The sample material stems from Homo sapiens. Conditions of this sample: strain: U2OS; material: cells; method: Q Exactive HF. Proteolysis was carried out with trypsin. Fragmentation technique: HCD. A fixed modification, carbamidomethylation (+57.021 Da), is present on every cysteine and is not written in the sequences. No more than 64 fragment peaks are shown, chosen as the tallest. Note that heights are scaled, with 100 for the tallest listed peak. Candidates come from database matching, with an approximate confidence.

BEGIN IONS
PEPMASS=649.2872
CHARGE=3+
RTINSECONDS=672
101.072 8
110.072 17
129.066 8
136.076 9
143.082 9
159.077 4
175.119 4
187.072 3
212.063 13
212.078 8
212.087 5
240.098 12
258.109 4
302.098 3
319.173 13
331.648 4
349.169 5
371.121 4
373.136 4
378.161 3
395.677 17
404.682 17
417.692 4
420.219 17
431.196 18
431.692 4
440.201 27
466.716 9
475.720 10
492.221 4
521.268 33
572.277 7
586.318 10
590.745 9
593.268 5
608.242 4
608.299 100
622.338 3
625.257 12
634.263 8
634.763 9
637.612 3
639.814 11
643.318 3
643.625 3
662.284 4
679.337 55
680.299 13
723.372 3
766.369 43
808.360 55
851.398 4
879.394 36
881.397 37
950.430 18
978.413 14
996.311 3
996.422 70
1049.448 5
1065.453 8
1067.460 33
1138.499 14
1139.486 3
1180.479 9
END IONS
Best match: YRGDTSQAADDSASTTGSR
ID confidence: 0.99
Mass error: -0.6 ppm; Intensity explained: 85%; Backbone bonds with an ion: 14 of 18; From protein: Zinc finger and BTB domain-containing protein 1 (ZBTB1, Q9Y2K1); Residues: 284-302; Organism: Homo sapiens; Residues whose order the peaks leave open: Y1-D4, G17-S18
Annotation:
- 175.119: y1
- 319.173: y3
- 420.219: y4
- 521.268: y5
- 608.299: y6
- 679.337: y7
- 766.369: y8
- 881.397: y9
- 996.422: y10
- 1067.460: y11
- 1138.499: y12
- 492.221: b4
- 593.268: b5
- 680.299: b6
- 808.360: b7
- 404.682: b7^2
- 879.394: b8
- 440.201: b8^2
- 950.430: b9
- 475.720: b9^2
- 1065.453: b10
- 1180.479: b11
- 590.745: b11^2
- 634.263: b12^2
- 978.413: y10-H2O
- 1049.448: y11-H2O
- 662.284: b6-H2O
- 331.648: b6-H2O^2
- 395.677: b7-H2O^2
- 431.196: b8-H2O^2
- 431.692: b8-NH3^2
- 466.716: b9-H2O^2
- 625.257: b12-H2O^2
- 851.398: a8
- 143.082: int. AA
- 159.077: int. SA
- 187.072: int. AD
- 258.109: int. AAD
- 302.098: int. ADD
- 373.136: int. AADD
- 101.072: Imm-Q
- 136.076: Imm-Y
- 634.763: b12^2 isotope